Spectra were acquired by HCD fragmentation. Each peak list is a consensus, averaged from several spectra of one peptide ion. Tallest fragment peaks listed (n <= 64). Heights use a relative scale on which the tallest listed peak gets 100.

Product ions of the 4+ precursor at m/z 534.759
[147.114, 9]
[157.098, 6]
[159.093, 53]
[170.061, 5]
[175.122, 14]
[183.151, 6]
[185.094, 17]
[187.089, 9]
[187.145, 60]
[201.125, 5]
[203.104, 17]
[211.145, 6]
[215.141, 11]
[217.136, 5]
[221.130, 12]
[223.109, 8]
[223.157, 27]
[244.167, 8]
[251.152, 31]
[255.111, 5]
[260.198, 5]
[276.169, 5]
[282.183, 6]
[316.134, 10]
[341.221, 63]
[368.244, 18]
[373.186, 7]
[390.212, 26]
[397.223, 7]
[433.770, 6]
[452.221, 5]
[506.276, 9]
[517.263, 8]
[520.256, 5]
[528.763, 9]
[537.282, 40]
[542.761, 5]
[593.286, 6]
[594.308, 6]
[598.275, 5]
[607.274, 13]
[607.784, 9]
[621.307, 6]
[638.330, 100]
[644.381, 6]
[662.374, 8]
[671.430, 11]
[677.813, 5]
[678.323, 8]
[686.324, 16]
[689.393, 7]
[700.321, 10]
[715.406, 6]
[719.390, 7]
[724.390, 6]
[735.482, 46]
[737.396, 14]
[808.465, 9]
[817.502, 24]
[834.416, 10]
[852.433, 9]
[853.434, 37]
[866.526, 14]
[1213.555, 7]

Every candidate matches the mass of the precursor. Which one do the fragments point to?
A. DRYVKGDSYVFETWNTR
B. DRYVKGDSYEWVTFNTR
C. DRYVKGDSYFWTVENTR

B, DRYVKGDSYEWVTFNTR. Counting the matched b and y ions gives 7 for A, 12 for B and 7 for C.

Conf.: very high
Interpreted peaks: 638.33 = y5; 159.09 = Imm-W; 537.28 = y4; 390.21 = y3; 175.12 = y1; 737.40 = y6; 700.32 = b11++; 834.42 = b7; 662.37 = b5; 373.19 = y3-NH3; 719.39 = b6; 1213.56 = b10; 621.31 = y5-NH3; 520.26 = y4-NH3; 276.17 = y2; 598.28 = b10-H2O++; 542.76 = b9++; 255.11 = b2-NH3; 452.22 = b8-H2O++